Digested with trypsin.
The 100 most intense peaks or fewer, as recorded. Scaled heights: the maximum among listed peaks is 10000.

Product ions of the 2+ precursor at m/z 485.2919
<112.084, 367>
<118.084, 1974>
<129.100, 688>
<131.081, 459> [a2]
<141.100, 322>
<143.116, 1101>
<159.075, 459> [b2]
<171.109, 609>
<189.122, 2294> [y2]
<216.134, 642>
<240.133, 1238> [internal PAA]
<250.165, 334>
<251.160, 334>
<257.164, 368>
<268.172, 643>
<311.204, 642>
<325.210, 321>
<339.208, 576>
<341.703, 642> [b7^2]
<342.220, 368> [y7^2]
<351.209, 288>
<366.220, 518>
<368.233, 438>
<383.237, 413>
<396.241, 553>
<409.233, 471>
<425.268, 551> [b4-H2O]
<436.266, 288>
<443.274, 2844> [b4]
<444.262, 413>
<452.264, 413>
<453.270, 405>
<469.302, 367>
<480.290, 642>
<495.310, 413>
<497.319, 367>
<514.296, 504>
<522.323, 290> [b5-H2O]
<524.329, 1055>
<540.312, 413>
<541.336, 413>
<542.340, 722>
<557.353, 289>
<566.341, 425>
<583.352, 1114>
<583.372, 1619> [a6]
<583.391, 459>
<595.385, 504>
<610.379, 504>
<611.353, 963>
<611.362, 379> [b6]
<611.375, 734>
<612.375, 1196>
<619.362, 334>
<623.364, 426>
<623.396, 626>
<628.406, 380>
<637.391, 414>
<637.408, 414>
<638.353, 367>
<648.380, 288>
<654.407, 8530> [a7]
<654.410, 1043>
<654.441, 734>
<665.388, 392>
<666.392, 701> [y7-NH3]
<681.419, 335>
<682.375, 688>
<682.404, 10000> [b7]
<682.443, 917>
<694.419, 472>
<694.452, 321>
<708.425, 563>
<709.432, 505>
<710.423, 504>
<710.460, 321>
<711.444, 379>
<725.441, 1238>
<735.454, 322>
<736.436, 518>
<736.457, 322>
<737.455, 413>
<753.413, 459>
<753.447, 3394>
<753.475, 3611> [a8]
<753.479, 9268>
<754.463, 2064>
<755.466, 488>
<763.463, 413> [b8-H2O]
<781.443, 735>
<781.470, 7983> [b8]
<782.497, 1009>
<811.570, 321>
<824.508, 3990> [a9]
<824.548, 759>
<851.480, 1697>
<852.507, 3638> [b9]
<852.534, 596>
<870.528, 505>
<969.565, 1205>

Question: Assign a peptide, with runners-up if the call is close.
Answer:
* ASKRPAAVAV (prob. 0.99)

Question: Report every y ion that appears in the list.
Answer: y2 and y7.